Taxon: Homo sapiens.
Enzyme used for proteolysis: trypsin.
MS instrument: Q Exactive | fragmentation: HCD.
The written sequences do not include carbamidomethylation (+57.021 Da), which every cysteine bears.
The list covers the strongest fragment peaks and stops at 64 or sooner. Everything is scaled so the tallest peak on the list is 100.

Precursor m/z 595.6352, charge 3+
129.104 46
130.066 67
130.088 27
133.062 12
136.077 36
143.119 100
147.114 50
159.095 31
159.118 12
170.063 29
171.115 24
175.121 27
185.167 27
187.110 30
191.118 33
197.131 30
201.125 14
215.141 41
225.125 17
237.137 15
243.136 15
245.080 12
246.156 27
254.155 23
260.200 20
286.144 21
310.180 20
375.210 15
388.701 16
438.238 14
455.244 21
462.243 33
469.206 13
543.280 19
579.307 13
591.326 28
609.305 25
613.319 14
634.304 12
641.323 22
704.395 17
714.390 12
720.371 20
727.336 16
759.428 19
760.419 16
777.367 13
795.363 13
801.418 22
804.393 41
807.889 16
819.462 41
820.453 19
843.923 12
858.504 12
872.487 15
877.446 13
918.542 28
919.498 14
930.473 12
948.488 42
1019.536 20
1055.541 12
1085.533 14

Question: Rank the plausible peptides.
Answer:
#1 GIDVWEHAYYLQYK 99%

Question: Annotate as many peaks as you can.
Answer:
143.119,a2
147.114,y1
129.104,y1-H2O
948.488,y7
136.077,imm. Y
159.095,imm. W
130.088,y1-NH3
171.115,b2
286.144,b3
310.180,y2
543.280,y8++
807.889,y12++
438.238,y3
877.446,y6
714.390,y5

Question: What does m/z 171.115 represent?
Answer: The annotation at m/z 171.115 is b2, which stands for the first 2 residues (GI), charge 1+.

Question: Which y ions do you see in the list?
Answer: y1, y2, y3, y5, y6, y7, y8 and y12.

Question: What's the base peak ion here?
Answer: That's a2 at m/z 143.119, in other words the first 2 residues (GI), charge 1+, minus CO.